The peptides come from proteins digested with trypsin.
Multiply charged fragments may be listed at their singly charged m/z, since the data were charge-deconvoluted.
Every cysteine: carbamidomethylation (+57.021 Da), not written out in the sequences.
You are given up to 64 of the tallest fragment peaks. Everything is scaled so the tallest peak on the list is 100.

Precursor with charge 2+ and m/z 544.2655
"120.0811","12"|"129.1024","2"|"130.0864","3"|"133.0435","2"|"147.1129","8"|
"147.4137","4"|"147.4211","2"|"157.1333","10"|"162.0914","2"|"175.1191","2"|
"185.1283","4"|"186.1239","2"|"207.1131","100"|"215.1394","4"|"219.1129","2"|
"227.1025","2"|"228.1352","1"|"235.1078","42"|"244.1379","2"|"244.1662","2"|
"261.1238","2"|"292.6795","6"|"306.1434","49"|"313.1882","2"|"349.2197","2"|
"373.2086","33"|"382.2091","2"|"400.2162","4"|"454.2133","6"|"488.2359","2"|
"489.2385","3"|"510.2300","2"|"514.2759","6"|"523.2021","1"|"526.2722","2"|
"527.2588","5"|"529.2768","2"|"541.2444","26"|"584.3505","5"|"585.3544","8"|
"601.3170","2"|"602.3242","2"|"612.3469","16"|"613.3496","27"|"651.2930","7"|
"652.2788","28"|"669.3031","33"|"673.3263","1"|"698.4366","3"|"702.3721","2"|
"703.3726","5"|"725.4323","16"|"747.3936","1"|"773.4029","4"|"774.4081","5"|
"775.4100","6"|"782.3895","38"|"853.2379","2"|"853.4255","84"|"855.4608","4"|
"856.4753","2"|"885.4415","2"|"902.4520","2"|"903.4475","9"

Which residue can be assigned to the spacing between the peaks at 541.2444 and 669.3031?
The gap comes to 128.0587. The residue that fits is glutamine (Q), residue mass 128.0586.

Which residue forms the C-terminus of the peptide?
K (lysine).

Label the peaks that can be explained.
120.0811 → Imm-F
129.1024 → y1-H2O
130.0864 → y1-NH3
133.0435 → Imm-C(cam)
147.1129 → y1
157.1333 → int(AI-CO)
185.1283 → int(AI)
207.1131 → a2
219.1129 → int(FA)
235.1078 → b2
306.1434 → b3
313.1882 → int(AIQ)
400.2162 → int(AIQS)
454.2133 → y3
529.2768 → b5-H2O
541.2444 → y4
651.2930 → y5-H2O
652.2788 → y5-NH3
669.3031 → y5
782.3895 → y6
853.4255 → y7

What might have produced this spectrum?
SFAIQSFCK (0.99)

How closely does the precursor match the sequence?
The calculated m/z equals 544.2657; accordingly, the error equals -0.3 ppm.

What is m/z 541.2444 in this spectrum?
The signal at m/z 541.2444 corresponds to y4, namely the last 4 residues (SFCK), charge 1+.

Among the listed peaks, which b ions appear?
b2 and b3.